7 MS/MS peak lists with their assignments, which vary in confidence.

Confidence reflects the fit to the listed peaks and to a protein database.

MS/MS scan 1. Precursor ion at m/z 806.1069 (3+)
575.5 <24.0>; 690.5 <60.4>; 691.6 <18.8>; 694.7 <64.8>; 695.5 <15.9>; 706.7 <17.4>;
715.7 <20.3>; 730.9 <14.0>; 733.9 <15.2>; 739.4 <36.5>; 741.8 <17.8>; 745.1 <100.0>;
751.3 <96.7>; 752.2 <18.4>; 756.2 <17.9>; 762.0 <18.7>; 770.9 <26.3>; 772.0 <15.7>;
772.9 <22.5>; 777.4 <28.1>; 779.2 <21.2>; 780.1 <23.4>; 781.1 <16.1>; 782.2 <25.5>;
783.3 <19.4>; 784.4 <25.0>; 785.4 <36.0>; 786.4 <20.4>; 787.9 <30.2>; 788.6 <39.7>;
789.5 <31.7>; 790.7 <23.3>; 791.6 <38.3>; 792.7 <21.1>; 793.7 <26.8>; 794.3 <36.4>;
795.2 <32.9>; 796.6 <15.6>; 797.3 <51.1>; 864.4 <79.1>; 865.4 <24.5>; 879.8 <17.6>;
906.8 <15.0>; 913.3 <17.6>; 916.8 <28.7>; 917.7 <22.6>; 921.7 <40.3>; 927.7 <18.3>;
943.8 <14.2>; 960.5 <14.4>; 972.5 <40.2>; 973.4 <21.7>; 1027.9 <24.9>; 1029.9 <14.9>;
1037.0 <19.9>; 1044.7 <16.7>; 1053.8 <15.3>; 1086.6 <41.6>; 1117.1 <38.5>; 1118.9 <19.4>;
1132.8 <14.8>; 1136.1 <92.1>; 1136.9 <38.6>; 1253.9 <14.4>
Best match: LAPEWYAEKGIELILDTEVVK, 0.90
PTMs: none
Error: +2.1 ppm
Intensity explained: 35%
Residues the ladder does not order: L1-A2, P3-A7, K9-E12, T17-V20
Matched peaks:
575.5 <24.0> y5; 690.5 <60.4> y6; 691.6 <18.8> y6 13C; 694.7 <64.8> b12(2+); 695.5 <15.9> ?; 706.7 <17.4> ?;
715.7 <20.3> ?; 730.9 <14.0> ?; 733.9 <15.2> ?; 739.4 <36.5> ?; 741.8 <17.8> ?; 745.1 <100.0> y19(3+);
751.3 <96.7> b13(2+); 752.2 <18.4> ?; 756.2 <17.9> ?; 762.0 <18.7> ?; 770.9 <26.3> ?; 772.0 <15.7> ?;
772.9 <22.5> ?; 777.4 <28.1> ?; 779.2 <21.2> ?; 780.1 <23.4> ?; 781.1 <16.1> ?; 782.2 <25.5> ?;
783.3 <19.4> ?; 784.4 <25.0> ?; 785.4 <36.0> ?; 786.4 <20.4> ?; 787.9 <30.2> ?; 788.6 <39.7> ?;
789.5 <31.7> ?; 790.7 <23.3> ?; 791.6 <38.3> ?; 792.7 <21.1> ?; 793.7 <26.8> y14(2+); 794.3 <36.4> ?;
795.2 <32.9> ?; 796.6 <15.6> ?; 797.3 <51.1> ?; 864.4 <79.1> b15(2+); 865.4 <24.5> ?; 879.8 <17.6> ?;
906.8 <15.0> ?; 913.3 <17.6> ?; 916.8 <28.7> ?; 917.7 <22.6> ?; 921.7 <40.3> b16(2+); 927.7 <18.3> ?;
943.8 <14.2> ?; 960.5 <14.4> b8; 972.5 <40.2> ?; 973.4 <21.7> ?; 1027.9 <24.9> ?; 1029.9 <14.9> ?;
1037.0 <19.9> ?; 1044.7 <16.7> ?; 1053.8 <15.3> ?; 1086.6 <41.6> ?; 1117.1 <38.5> y19(2+); 1118.9 <19.4> ?;
1132.8 <14.8> ?; 1136.1 <92.1> b20(2+); 1136.9 <38.6> ?; 1253.9 <14.4> ?

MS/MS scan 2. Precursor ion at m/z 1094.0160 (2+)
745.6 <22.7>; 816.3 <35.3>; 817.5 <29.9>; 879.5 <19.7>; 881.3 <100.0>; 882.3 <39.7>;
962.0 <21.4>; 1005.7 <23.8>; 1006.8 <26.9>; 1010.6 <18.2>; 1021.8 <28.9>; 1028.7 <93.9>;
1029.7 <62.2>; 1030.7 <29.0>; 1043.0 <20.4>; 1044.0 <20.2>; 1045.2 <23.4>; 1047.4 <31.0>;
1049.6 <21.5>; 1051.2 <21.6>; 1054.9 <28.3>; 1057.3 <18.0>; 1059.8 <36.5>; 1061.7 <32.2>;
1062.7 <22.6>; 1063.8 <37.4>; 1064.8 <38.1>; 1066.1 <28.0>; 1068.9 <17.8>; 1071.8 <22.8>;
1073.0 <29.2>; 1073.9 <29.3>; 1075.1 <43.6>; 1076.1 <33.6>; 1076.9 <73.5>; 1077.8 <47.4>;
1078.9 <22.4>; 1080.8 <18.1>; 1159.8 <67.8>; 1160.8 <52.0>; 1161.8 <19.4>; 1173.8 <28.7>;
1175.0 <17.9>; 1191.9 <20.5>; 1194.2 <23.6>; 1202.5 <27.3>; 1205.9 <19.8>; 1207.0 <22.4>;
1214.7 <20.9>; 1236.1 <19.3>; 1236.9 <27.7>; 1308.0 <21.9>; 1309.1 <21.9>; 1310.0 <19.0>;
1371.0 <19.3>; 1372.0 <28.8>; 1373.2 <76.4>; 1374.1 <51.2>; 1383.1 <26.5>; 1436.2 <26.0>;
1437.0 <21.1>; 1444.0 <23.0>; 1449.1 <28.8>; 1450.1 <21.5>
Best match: RPENTFPADWGVSSYFADK, 0.45
Matched peaks:
745.6 <22.7> b6; 816.3 <35.3> ?; 817.5 <29.9> ?; 879.5 <19.7> ?; 881.3 <100.0> ?; 882.3 <39.7> ?;
962.0 <21.4> ?; 1005.7 <23.8> ?; 1006.8 <26.9> ?; 1010.6 <18.2> b9-18; 1021.8 <28.9> ?; 1028.7 <93.9> b9;
1029.7 <62.2> b9 13C; 1030.7 <29.0> ?; 1043.0 <20.4> ?; 1044.0 <20.2> ?; 1045.2 <23.4> ?; 1047.4 <31.0> ?;
1049.6 <21.5> ?; 1051.2 <21.6> ?; 1054.9 <28.3> ?; 1057.3 <18.0> ?; 1059.8 <36.5> ?; 1061.7 <32.2> ?;
1062.7 <22.6> ?; 1063.8 <37.4> ?; 1064.8 <38.1> ?; 1066.1 <28.0> ?; 1068.9 <17.8> ?; 1071.8 <22.8> ?;
1073.0 <29.2> ?; 1073.9 <29.3> ?; 1075.1 <43.6> ?; 1076.1 <33.6> ?; 1076.9 <73.5> ?; 1077.8 <47.4> ?;
1078.9 <22.4> ?; 1080.8 <18.1> ?; 1159.8 <67.8> y10; 1160.8 <52.0> y10 13C; 1161.8 <19.4> ?; 1173.8 <28.7> ?;
1175.0 <17.9> ?; 1191.9 <20.5> ?; 1194.2 <23.6> ?; 1202.5 <27.3> ?; 1205.9 <19.8> ?; 1207.0 <22.4> ?;
1214.7 <20.9> b10; 1236.1 <19.3> ?; 1236.9 <27.7> ?; 1308.0 <21.9> ?; 1309.1 <21.9> ?; 1310.0 <19.0> ?;
1371.0 <19.3> b12; 1372.0 <28.8> ?; 1373.2 <76.4> ?; 1374.1 <51.2> ?; 1383.1 <26.5> ?; 1436.2 <26.0> ?;
1437.0 <21.1> ?; 1444.0 <23.0> ?; 1449.1 <28.8> ?; 1450.1 <21.5> ?

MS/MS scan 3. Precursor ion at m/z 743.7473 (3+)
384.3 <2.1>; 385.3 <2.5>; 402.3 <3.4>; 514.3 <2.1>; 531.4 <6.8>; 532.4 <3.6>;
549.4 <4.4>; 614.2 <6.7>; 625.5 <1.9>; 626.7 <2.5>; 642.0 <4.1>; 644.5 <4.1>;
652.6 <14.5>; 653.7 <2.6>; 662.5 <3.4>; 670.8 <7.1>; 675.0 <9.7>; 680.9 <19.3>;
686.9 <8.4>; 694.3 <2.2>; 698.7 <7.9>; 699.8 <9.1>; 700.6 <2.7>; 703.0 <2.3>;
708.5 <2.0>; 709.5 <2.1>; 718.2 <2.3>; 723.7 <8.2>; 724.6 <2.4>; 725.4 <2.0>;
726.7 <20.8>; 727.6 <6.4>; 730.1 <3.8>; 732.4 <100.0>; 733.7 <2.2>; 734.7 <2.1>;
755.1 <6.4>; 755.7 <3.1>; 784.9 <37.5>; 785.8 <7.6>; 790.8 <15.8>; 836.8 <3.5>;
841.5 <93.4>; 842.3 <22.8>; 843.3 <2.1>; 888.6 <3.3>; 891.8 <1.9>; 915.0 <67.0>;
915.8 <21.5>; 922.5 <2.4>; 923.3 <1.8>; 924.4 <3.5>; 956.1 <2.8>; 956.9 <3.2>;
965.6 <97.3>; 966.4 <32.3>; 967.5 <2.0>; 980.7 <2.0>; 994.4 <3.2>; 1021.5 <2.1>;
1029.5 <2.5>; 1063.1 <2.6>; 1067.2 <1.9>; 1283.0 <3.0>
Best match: DGQTFLDLIVQQLEVLNRK, 0.90
PTMs: none
Error: +1.6 ppm
Intensity explained: 29%
Residues the ladder does not order: D1-T4, D7-K19
Matched peaks:
384.3 <2.1> ?; 385.3 <2.5> ?; 402.3 <3.4> b4; 514.3 <2.1> ?; 531.4 <6.8> ?; 532.4 <3.6> ?;
549.4 <4.4> b5; 614.2 <6.7> ?; 625.5 <1.9> ?; 626.7 <2.5> ?; 642.0 <4.1> ?; 644.5 <4.1> ?;
652.6 <14.5> ?; 653.7 <2.6> ?; 662.5 <3.4> ?; 670.8 <7.1> ?; 675.0 <9.7> ?; 680.9 <19.3> ?;
686.9 <8.4> ?; 694.3 <2.2> ?; 698.7 <7.9> ?; 699.8 <9.1> y18-18(3+) or y18-17(3+); 700.6 <2.7> ?; 703.0 <2.3> ?;
708.5 <2.0> ?; 709.5 <2.1> ?; 718.2 <2.3> ?; 723.7 <8.2> ?; 724.6 <2.4> ?; 725.4 <2.0> ?;
726.7 <20.8> ?; 727.6 <6.4> ?; 730.1 <3.8> ?; 732.4 <100.0> ?; 733.7 <2.2> ?; 734.7 <2.1> ?;
755.1 <6.4> ?; 755.7 <3.1> ?; 784.9 <37.5> y13(2+); 785.8 <7.6> ?; 790.8 <15.8> ?; 836.8 <3.5> ?;
841.5 <93.4> y14(2+) or b15-18(2+); 842.3 <22.8> ?; 843.3 <2.1> ?; 888.6 <3.3> ?; 891.8 <1.9> ?; 915.0 <67.0> y15(2+);
915.8 <21.5> ?; 922.5 <2.4> ?; 923.3 <1.8> ?; 924.4 <3.5> ?; 956.1 <2.8> ?; 956.9 <3.2> ?;
965.6 <97.3> ?; 966.4 <32.3> ?; 967.5 <2.0> ?; 980.7 <2.0> ?; 994.4 <3.2> ?; 1021.5 <2.1> ?;
1029.5 <2.5> ?; 1063.1 <2.6> ?; 1067.2 <1.9> ?; 1283.0 <3.0> ?

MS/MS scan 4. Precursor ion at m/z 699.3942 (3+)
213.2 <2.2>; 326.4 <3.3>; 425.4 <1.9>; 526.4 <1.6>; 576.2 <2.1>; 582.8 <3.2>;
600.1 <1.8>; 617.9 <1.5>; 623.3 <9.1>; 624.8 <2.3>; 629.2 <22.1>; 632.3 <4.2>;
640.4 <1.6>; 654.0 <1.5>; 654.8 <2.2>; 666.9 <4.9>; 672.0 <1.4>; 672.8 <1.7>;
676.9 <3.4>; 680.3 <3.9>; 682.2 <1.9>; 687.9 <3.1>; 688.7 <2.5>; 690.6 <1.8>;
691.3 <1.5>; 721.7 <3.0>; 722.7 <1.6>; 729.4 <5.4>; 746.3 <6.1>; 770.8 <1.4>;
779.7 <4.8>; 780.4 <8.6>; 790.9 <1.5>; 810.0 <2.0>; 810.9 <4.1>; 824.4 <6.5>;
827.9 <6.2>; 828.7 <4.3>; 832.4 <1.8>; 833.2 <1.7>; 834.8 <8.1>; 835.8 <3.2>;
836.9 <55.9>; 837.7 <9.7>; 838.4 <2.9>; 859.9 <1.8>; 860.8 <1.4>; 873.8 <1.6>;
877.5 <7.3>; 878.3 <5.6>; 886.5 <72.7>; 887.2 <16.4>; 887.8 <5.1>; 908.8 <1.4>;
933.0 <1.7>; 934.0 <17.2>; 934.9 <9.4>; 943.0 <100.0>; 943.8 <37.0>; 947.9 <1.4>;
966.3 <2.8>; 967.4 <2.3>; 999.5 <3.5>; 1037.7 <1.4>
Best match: VLIVNTNSGGHAVIGFWLAK, 0.99
PTMs: none
Error: +1.4 ppm
Intensity explained: 28%
Residues the ladder does not order: V1-L2, V4-N5, T6-V13, I14-K20
Matched peaks:
213.2 <2.2> b2; 326.4 <3.3> b3; 425.4 <1.9> ?; 526.4 <1.6> ?; 576.2 <2.1> ?; 582.8 <3.2> ?;
600.1 <1.8> ?; 617.9 <1.5> ?; 623.3 <9.1> ?; 624.8 <2.3> ?; 629.2 <22.1> ?; 632.3 <4.2> ?;
640.4 <1.6> ?; 654.0 <1.5> ?; 654.8 <2.2> ?; 666.9 <4.9> ?; 672.0 <1.4> ?; 672.8 <1.7> ?;
676.9 <3.4> ?; 680.3 <3.9> ?; 682.2 <1.9> ?; 687.9 <3.1> ?; 688.7 <2.5> ?; 690.6 <1.8> ?;
691.3 <1.5> ?; 721.7 <3.0> ?; 722.7 <1.6> ?; 729.4 <5.4> ?; 746.3 <6.1> ?; 770.8 <1.4> ?;
779.7 <4.8> y15(2+); 780.4 <8.6> ?; 790.9 <1.5> ?; 810.0 <2.0> ?; 810.9 <4.1> ?; 824.4 <6.5> b8-17;
827.9 <6.2> ?; 828.7 <4.3> ?; 832.4 <1.8> ?; 833.2 <1.7> ?; 834.8 <8.1> y7; 835.8 <3.2> y7 13C;
836.9 <55.9> ?; 837.7 <9.7> ?; 838.4 <2.9> ?; 859.9 <1.8> ?; 860.8 <1.4> ?; 873.8 <1.6> ?;
877.5 <7.3> ?; 878.3 <5.6> ?; 886.5 <72.7> ?; 887.2 <16.4> ?; 887.8 <5.1> ?; 908.8 <1.4> ?;
933.0 <1.7> ?; 934.0 <17.2> y18-17(2+) or y18-18(2+); 934.9 <9.4> ?; 943.0 <100.0> y18(2+); 943.8 <37.0> ?; 947.9 <1.4> ?;
966.3 <2.8> ?; 967.4 <2.3> ?; 999.5 <3.5> ?; 1037.7 <1.4> ?

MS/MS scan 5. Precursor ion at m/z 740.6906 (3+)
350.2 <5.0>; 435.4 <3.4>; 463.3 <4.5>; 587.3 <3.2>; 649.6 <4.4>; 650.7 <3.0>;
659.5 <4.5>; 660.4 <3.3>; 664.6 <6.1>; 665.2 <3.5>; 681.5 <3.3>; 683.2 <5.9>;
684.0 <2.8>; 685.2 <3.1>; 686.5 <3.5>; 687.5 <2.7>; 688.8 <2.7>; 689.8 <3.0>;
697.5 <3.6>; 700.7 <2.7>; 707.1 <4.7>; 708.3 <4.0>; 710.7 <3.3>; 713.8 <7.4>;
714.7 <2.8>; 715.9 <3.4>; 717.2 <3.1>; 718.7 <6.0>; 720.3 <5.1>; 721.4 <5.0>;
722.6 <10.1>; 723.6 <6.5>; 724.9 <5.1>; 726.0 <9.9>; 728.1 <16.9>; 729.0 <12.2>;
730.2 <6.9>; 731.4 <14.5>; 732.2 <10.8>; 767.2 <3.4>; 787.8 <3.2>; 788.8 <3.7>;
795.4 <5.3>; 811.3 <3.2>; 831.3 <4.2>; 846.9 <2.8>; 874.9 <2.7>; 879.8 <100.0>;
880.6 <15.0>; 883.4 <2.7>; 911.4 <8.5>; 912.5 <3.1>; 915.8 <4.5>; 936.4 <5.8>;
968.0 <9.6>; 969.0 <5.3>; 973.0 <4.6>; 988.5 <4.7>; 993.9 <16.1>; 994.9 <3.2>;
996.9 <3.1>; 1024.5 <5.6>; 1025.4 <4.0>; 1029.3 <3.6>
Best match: YADLPAGGVADSDEDRVSVAGR, 0.90
PTMs: none
Error: +2.0 ppm
Intensity explained: 30%
Residues the ladder does not order: Y1-A2, P5-D13, E14-R22
Matched peaks:
350.2 <5.0> b3; 435.4 <3.4> ?; 463.3 <4.5> b4; 587.3 <3.2> ?; 649.6 <4.4> ?; 650.7 <3.0> ?;
659.5 <4.5> ?; 660.4 <3.3> ?; 664.6 <6.1> ?; 665.2 <3.5> ?; 681.5 <3.3> ?; 683.2 <5.9> ?;
684.0 <2.8> ?; 685.2 <3.1> ?; 686.5 <3.5> ?; 687.5 <2.7> ?; 688.8 <2.7> ?; 689.8 <3.0> ?;
697.5 <3.6> ?; 700.7 <2.7> ?; 707.1 <4.7> ?; 708.3 <4.0> ?; 710.7 <3.3> ?; 713.8 <7.4> ?;
714.7 <2.8> ?; 715.9 <3.4> ?; 717.2 <3.1> ?; 718.7 <6.0> ?; 720.3 <5.1> ?; 721.4 <5.0> ?;
722.6 <10.1> ?; 723.6 <6.5> ?; 724.9 <5.1> ?; 726.0 <9.9> ?; 728.1 <16.9> ?; 729.0 <12.2> ?;
730.2 <6.9> ?; 731.4 <14.5> ?; 732.2 <10.8> ?; 767.2 <3.4> ?; 787.8 <3.2> ?; 788.8 <3.7> ?;
795.4 <5.3> ?; 811.3 <3.2> ?; 831.3 <4.2> ?; 846.9 <2.8> ?; 874.9 <2.7> ?; 879.8 <100.0> y18(2+);
880.6 <15.0> ?; 883.4 <2.7> ?; 911.4 <8.5> ?; 912.5 <3.1> ?; 915.8 <4.5> ?; 936.4 <5.8> ?;
968.0 <9.6> ?; 969.0 <5.3> ?; 973.0 <4.6> ?; 988.5 <4.7> y9; 993.9 <16.1> y20(2+); 994.9 <3.2> ?;
996.9 <3.1> ?; 1024.5 <5.6> ?; 1025.4 <4.0> ?; 1029.3 <3.6> ?

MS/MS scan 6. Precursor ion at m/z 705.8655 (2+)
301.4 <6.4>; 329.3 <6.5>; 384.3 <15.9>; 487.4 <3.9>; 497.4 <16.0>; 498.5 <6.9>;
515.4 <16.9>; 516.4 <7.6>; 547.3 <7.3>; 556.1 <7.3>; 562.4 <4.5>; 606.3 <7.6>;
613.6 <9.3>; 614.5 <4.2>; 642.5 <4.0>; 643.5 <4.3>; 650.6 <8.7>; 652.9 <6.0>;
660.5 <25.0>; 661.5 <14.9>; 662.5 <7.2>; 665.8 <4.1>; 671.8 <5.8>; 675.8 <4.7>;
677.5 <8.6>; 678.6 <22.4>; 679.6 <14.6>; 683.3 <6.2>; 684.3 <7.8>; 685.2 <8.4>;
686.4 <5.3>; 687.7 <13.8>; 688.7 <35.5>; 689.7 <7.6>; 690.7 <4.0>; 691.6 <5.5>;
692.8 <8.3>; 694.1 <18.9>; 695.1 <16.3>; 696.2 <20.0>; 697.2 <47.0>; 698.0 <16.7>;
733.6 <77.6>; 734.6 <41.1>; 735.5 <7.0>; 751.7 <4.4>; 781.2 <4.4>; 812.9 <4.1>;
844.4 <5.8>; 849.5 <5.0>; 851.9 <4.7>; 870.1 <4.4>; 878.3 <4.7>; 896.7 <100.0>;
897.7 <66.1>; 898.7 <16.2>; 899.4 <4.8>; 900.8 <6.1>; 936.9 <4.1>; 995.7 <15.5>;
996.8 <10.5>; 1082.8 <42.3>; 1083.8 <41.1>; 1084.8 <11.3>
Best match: TGGISVYPSTSSVR, 0.90
PTMs: none
Error: +1.0 ppm
Intensity explained: 54%
Residues the ladder does not order: T1-I4, P8-R14
Matched peaks:
301.4 <6.4> a4; 329.3 <6.5> b4; 384.3 <15.9> ?; 487.4 <3.9> a6; 497.4 <16.0> b6-18; 498.5 <6.9> ?;
515.4 <16.9> b6; 516.4 <7.6> b6 13C; 547.3 <7.3> ?; 556.1 <7.3> ?; 562.4 <4.5> ?; 606.3 <7.6> ?;
613.6 <9.3> ?; 614.5 <4.2> ?; 642.5 <4.0> ?; 643.5 <4.3> ?; 650.6 <8.7> a7; 652.9 <6.0> ?;
660.5 <25.0> b7-18; 661.5 <14.9> ?; 662.5 <7.2> ?; 665.8 <4.1> ?; 671.8 <5.8> ?; 675.8 <4.7> ?;
677.5 <8.6> ?; 678.6 <22.4> b7; 679.6 <14.6> ?; 683.3 <6.2> ?; 684.3 <7.8> ?; 685.2 <8.4> ?;
686.4 <5.3> ?; 687.7 <13.8> ?; 688.7 <35.5> ?; 689.7 <7.6> ?; 690.7 <4.0> ?; 691.6 <5.5> ?;
692.8 <8.3> ?; 694.1 <18.9> ?; 695.1 <16.3> ?; 696.2 <20.0> ?; 697.2 <47.0> parent-18(2+); 698.0 <16.7> ?;
733.6 <77.6> y7; 734.6 <41.1> y7 13C; 735.5 <7.0> ?; 751.7 <4.4> ?; 781.2 <4.4> ?; 812.9 <4.1> ?;
844.4 <5.8> ?; 849.5 <5.0> ?; 851.9 <4.7> ?; 870.1 <4.4> ?; 878.3 <4.7> ?; 896.7 <100.0> y8;
897.7 <66.1> y8 13C; 898.7 <16.2> ?; 899.4 <4.8> ?; 900.8 <6.1> ?; 936.9 <4.1> ?; 995.7 <15.5> y9;
996.8 <10.5> y9 13C; 1082.8 <42.3> y10; 1083.8 <41.1> ?; 1084.8 <11.3> ?

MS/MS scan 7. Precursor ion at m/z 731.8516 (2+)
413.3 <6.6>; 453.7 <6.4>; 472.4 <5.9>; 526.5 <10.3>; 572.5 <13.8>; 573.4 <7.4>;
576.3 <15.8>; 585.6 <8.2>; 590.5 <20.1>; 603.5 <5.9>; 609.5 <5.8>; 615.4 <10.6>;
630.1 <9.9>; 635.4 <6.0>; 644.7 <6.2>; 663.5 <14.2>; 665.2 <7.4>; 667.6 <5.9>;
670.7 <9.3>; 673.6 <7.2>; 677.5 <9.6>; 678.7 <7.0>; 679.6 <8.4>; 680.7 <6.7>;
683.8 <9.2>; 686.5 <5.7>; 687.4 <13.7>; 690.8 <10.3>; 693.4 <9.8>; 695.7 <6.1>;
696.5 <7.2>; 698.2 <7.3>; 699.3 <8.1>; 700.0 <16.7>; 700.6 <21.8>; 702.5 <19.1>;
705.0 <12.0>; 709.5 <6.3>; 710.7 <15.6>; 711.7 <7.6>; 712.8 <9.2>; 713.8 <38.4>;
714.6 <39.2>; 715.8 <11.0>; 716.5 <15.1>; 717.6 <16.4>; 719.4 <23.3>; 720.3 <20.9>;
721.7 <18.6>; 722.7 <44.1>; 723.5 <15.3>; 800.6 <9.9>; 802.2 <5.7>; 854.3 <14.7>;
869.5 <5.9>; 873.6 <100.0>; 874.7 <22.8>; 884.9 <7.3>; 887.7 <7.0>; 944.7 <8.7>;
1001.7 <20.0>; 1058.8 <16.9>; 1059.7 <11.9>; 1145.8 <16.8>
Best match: GM(ox)LSGGAPLSGDTQR, 0.99
PTMs: oxidation on M2
Error: +0.3 ppm
Intensity explained: 36%
Residues the ladder does not order: G1-M2, G11-R15
Matched peaks:
413.3 <6.6> ?; 453.7 <6.4> ?; 472.4 <5.9> ?; 526.5 <10.3> ?; 572.5 <13.8> b7-18; 573.4 <7.4> ?;
576.3 <15.8> ?; 585.6 <8.2> ?; 590.5 <20.1> b7; 603.5 <5.9> ?; 609.5 <5.8> ?; 615.4 <10.6> ?;
630.1 <9.9> y13(2+); 635.4 <6.0> ?; 644.7 <6.2> ?; 663.5 <14.2> y6; 665.2 <7.4> ?; 667.6 <5.9> ?;
670.7 <9.3> ?; 673.6 <7.2> ?; 677.5 <9.6> ?; 678.7 <7.0> ?; 679.6 <8.4> ?; 680.7 <6.7> ?;
683.8 <9.2> ?; 686.5 <5.7> ?; 687.4 <13.7> b8; 690.8 <10.3> ?; 693.4 <9.8> ?; 695.7 <6.1> ?;
696.5 <7.2> ?; 698.2 <7.3> ?; 699.3 <8.1> ?; 700.0 <16.7> ?; 700.6 <21.8> ?; 702.5 <19.1> ?;
705.0 <12.0> ?; 709.5 <6.3> ?; 710.7 <15.6> ?; 711.7 <7.6> ?; 712.8 <9.2> ?; 713.8 <38.4> ?;
714.6 <39.2> ?; 715.8 <11.0> ?; 716.5 <15.1> ?; 717.6 <16.4> ?; 719.4 <23.3> ?; 720.3 <20.9> ?;
721.7 <18.6> ?; 722.7 <44.1> parent-18(2+); 723.5 <15.3> ?; 800.6 <9.9> b9; 802.2 <5.7> ?; 854.3 <14.7> ?;
869.5 <5.9> ?; 873.6 <100.0> y8; 874.7 <22.8> y8 13C; 884.9 <7.3> ?; 887.7 <7.0> b10; 944.7 <8.7> y9;
1001.7 <20.0> y10; 1058.8 <16.9> y11; 1059.7 <11.9> ?; 1145.8 <16.8> y12

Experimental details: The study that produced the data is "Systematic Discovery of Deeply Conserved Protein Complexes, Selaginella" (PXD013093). Material from Selaginella moellendorffii was analysed. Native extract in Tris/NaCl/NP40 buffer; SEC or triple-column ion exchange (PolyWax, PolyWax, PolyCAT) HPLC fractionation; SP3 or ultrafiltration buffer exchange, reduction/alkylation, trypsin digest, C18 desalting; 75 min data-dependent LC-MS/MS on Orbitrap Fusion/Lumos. The enzyme used for digestion was trypsin. Acquisition instrument: Orbitrap Fusion Lumos. Fragment masses are of low resolution, good to about 0.5 m/z.